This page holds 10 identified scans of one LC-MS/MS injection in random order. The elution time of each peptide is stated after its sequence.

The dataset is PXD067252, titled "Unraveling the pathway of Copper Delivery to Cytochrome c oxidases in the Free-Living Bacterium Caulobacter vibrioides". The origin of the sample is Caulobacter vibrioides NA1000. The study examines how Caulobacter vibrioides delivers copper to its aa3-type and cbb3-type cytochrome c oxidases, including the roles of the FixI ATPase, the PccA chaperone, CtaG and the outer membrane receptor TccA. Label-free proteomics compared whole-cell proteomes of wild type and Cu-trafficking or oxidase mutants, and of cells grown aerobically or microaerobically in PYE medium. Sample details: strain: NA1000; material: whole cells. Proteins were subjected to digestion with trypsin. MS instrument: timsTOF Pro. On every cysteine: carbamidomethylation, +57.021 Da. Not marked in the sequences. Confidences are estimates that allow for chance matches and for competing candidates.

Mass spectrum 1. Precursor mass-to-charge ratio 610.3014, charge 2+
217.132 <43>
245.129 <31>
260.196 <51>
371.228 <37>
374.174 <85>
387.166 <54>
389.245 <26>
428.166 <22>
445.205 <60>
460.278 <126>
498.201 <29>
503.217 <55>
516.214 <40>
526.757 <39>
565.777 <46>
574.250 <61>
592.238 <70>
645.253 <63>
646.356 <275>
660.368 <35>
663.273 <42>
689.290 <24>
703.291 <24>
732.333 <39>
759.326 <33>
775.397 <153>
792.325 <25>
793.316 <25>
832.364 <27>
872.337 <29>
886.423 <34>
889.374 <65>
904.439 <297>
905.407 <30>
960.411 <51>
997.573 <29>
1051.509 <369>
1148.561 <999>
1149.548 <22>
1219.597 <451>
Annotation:
260.196  y2+ +LK
460.278  y4+ +AE
646.356  y5+ +W
775.397  y6+ +E
904.439  y7+ +E
1051.509  y8+ +F
1148.561  y9+ +P
445.205  b4+
574.250  b5+ +E
960.411  b8+ +WAE
371.228  y3-H2O+
886.423  y7-H2O+
565.777  y9-H2O++
1219.597  p+
217.132  int PF-CO
245.129  int PF
374.174  int PFE
387.166  int EWA
503.217  int PFEE
592.238  int FEEW
689.290  int PFEEW
Rank 1: APFEEWAELK
Confidence in the match: 0.99
Retention time: 38.3 min

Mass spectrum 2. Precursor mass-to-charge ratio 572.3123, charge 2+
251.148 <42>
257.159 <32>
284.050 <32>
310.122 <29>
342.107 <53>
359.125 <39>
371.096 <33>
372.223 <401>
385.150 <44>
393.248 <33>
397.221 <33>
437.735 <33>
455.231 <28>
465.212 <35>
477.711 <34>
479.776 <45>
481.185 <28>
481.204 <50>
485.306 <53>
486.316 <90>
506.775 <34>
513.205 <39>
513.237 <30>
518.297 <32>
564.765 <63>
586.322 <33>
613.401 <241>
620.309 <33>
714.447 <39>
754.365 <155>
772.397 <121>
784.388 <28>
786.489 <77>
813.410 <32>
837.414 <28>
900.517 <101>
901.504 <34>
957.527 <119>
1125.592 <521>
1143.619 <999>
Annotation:
372.223  y4+
485.306  y5+ +L
613.401  y6+ +K
714.447  y7+ +T
393.248  y8++ +A
900.517  y9+ +D
957.527  y10+ +G
772.397  b7+
257.159  y3-H2O+
513.205  b5-H2O+
1143.619  p+
Rank 1: WGDATKLPAGK
Confidence in the match: 0.99
Retention time: 22.9 min

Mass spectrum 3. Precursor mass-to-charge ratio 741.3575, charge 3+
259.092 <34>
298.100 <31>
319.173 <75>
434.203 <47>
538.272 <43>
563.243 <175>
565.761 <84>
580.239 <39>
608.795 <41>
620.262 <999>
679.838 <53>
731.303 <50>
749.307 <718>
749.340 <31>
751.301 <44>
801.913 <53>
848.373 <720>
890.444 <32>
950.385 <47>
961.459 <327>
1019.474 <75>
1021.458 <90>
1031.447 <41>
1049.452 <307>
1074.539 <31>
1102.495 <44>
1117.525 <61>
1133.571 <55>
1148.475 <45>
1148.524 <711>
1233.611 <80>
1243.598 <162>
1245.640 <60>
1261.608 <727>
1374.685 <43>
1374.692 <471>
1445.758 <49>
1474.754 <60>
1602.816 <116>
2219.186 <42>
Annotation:
319.173  y3+ +GSR
434.203  y4+ +D
563.243  y5+ +E
620.262  y6+ +G
749.307  y7+ +E
848.373  y8+ +V
961.459  y9+ +L
1074.539  y10+ +L
890.444  y17++
259.092  b2+ +EE
580.239  b5+ +SPH
950.385  b9+
1049.452  b10+ +V
1148.524  b11+ +V
1261.608  b12+ +L
1374.692  b13+ +L
1602.816  b15+ +VE
801.913  b15++
731.303  y7-H2O+
1031.447  b10-H2O+
565.761  b11-H2O++
1243.598  b12-H2O+
1021.458  a10+
1233.611  a12+
Rank 1: EESPHPTDGVVLLVEGEDGSR
Confidence in the match: 0.99
Retention time: 37.0 min

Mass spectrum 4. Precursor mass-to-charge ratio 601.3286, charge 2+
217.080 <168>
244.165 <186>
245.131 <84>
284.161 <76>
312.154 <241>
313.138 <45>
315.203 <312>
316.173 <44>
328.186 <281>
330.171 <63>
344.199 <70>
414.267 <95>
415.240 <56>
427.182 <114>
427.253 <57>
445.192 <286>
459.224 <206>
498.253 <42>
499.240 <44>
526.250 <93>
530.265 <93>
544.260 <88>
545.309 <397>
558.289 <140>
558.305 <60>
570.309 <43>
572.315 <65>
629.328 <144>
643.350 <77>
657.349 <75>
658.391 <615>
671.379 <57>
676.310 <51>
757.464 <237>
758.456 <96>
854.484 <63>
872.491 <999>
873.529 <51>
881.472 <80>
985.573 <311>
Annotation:
244.165  y2+ +PK
315.203  y3+ +A
414.267  y4+ +V
545.309  y5+ +M
658.391  y6+ +L
757.464  y7+ +V
872.491  y8+ +D
985.573  y9+ +I
217.080  b2+ +DT
330.171  b3+ +I
445.192  b4+ +D
544.260  b5+ +V
657.349  b6+ +L
854.484  y8-H2O+
312.154  b3-H2O+
427.182  b4-H2O+
526.250  b5-H2O+
245.131  int LM
328.186  int IDV
344.199  int VLM
459.224  int DVLM
Rank 1: DTIDVLMVAPK
Confidence in the match: 0.99
Retention time: 40.0 min

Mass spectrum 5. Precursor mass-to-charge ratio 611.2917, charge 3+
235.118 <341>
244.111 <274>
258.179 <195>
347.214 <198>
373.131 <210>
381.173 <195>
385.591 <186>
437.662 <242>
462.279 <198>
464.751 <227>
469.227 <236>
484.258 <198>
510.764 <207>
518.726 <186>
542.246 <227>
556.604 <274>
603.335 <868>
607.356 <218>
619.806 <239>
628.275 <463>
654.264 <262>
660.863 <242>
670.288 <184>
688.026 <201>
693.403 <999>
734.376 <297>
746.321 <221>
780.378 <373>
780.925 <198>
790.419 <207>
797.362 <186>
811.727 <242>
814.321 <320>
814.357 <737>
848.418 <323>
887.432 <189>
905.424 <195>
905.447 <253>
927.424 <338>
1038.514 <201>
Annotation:
603.335  y5+
734.376  y6+ +M
848.418  y7+ +N
905.447  y8+ +G
235.118  b2+ +HP
628.275  b5+ +YTE
814.357  b6+ +W
927.424  b7+ +L
887.432  y8-H2O+
Rank 1: HPYTEWLGNMVDLEK
Confidence in the match: 0.99
Retention time: 40.3 min

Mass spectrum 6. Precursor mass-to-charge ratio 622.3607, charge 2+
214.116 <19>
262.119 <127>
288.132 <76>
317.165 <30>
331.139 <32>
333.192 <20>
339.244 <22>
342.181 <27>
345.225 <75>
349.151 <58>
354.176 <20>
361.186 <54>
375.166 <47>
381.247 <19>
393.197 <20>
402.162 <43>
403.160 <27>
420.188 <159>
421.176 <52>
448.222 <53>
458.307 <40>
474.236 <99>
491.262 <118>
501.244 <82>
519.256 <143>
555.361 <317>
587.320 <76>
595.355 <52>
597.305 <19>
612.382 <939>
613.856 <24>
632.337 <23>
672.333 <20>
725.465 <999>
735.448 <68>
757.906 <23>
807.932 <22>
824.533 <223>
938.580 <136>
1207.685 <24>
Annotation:
345.225  y3+ +VAR
458.307  y4+ +L
555.361  y5+ +P
612.382  y6+ +G
725.465  y7+ +L
824.533  y8+ +V
938.580  y9+ +N
420.188  b4+
519.256  b5+ +V
632.337  b6+ +L
595.355  y6-NH3+
288.132  b3-H2O+
403.160  b4-NH3+
501.244  b5-H2O+
672.333  b7-NH3+
491.262  a5+
613.856  p-NH3++
262.119  int FN
331.139  int SFN-H2O
349.151  int SFN
361.186  int FNV
381.247  int LGPL
448.222  int SFNV
Rank 1: ASFNVLGPLVAR
Confidence in the match: 0.99
Retention time: 41.7 min

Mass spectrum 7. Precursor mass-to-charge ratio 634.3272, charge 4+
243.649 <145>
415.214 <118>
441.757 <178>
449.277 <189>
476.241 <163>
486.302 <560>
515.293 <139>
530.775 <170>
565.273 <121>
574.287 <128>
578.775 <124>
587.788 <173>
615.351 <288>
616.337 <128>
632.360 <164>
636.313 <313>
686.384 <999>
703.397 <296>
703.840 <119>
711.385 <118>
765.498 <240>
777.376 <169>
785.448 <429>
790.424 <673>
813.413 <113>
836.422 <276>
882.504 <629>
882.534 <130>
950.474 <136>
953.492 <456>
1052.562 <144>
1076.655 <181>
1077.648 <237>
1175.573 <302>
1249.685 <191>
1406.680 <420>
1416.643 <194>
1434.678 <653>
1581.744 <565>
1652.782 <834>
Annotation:
486.302  y4+
615.351  y5+ +E
686.384  y6+ +A
785.448  y7+ +V
882.504  y8+ +P
441.757  y8++
836.422  b8+
950.474  b9+ +N
587.788  b11++ +HS
636.313  b12++ +P
1434.678  b13+ +Y
1581.744  b14+ +F
1652.782  b15+ +A
578.775  b11-H2O++
1416.643  b13-H2O+
1406.680  a13+
Rank 1: AEGREPPVNHSPYFAPVAEPTIR
Confidence in the match: 0.99
Probable co-eluting peptide: LTVYSATEAAIK [z=2] - y6+ 632.360, y7+ 703.397, y9+ 953.492, y10+ 1052.562
Retention time: 33.6 min

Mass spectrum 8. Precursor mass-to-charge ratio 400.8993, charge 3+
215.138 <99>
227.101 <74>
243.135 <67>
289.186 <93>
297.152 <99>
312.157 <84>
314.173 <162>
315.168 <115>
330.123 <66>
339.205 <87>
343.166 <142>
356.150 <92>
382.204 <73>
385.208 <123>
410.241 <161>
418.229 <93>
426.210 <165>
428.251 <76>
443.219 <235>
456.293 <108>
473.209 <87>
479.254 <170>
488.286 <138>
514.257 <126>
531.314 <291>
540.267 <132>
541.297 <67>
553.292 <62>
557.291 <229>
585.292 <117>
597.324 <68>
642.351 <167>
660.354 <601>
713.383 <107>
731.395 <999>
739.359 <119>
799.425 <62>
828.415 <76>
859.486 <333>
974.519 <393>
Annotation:
289.186  y3+ +AAK
418.229  y4+ +E
531.314  y5+ +L
660.354  y6+ +E
731.395  y7+ +A
859.486  y8+ +K
974.519  y9+ +D
642.351  y6-H2O+
713.383  y7-H2O+
479.254  y9-NH3++
215.138  int EL-CO
243.135  int EL
314.173  int AEL
315.168  int DKA
385.208  int LEAA
428.251  int IDKA
Rank 1: IIDKAELEAAK
Confidence in the match: 0.99
Retention time: 22.8 min

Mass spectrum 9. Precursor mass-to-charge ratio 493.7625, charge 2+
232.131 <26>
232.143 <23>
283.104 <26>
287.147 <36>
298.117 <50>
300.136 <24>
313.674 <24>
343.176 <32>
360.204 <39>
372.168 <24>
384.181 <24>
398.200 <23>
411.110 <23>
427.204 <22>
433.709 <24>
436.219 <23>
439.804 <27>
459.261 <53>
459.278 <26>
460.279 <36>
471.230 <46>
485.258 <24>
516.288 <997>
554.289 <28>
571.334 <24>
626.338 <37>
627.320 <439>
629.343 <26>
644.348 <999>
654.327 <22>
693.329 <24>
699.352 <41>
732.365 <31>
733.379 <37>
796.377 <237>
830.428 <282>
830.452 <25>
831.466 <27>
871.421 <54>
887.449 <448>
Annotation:
232.143  y2+ +GR
516.288  y5+ +GNI
644.348  y6+ +Q
830.428  y7+ +W
887.449  y8+ +G
343.176  b3+ +VGW
471.230  b4+ +Q
627.320  y6-NH3+
372.168  int GWQ
Rank 1: VGWQGNIGR
Confidence in the match: 0.99
Retention time: 26.1 min

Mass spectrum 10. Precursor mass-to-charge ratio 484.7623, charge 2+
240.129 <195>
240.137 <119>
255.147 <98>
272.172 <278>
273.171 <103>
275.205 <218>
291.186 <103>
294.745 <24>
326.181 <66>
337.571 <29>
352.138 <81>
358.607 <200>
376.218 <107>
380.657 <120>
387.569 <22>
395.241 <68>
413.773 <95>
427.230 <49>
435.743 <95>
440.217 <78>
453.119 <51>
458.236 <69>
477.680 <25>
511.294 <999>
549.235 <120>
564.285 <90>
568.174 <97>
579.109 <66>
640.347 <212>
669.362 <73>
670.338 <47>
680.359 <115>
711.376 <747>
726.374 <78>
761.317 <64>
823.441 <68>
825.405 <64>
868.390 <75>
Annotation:
272.172  y2+ +PR
511.294  y5+ +PAA
640.347  y6+ +E
711.376  y7+ +A
255.147  y2-NH3+
326.181  y3-NH3+
240.137  b2-H2O+
440.217  b4-H2O+
Rank 1: EKAEPAAPR
Confidence in the match: 0.99
Retention time: 11.9 min